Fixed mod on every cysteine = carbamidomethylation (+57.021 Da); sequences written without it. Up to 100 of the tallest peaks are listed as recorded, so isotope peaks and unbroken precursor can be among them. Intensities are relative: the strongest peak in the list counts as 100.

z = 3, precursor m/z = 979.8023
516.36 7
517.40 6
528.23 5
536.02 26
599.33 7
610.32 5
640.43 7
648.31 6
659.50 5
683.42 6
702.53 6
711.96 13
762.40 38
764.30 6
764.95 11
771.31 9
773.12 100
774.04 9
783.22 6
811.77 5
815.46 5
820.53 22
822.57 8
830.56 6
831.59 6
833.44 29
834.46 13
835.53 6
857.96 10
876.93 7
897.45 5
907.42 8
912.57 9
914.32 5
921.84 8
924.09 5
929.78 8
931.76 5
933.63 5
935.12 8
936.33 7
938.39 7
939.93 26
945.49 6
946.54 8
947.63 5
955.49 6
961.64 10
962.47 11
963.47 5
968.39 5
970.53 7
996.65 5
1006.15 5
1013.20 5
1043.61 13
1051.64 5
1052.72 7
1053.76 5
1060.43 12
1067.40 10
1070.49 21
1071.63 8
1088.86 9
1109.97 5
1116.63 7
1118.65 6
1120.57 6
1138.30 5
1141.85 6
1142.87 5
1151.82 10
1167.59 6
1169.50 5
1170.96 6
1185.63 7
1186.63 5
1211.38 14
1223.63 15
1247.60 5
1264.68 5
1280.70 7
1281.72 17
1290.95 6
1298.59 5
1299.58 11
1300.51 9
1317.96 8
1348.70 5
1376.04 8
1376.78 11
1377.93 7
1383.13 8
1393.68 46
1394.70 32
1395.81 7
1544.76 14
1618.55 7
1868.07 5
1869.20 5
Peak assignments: y5 (648.31) | y6 (762.40) | y7 (833.44) | y8 (946.54) | y11 (1247.60) | y12 (1348.70) | y14 (1544.76) | y14^2 (773.12) | y16^2 (857.96) | y17^2 (939.93) | y18^2 (1013.20) | y23^2 (1299.58) | b9 (1060.43) | b10 (1223.63) | b11 (1280.70) | b12 (1393.68) | b18^2 (996.65) | b20^2 (1088.86) | b22^2 (1211.38) | y7-H2O (815.46) | y15-H2O^2 (820.53) | y7 iso1 (834.46) | y8 iso1 (947.63) | b12 iso1 (1394.70)
Proposed sequence: LLNQEEGEFYGIPVTDDAIANMNDLR - 99%
Formula: C127H197N33O45S
Share of listed intensity explained: 44%
Backbone bonds with an ion: 13 of 25
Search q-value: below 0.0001
Observed mass: 2936.385 Da

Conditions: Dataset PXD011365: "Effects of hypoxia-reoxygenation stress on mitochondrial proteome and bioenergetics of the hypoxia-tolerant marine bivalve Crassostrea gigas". Source species: Magallana gigas. The sample: material: gill mitochondria; extract: phosphoprotein-enriched mitochondrial proteins. Protein cleavage by trypsin. Fragment tolerance: 0.5 m/z.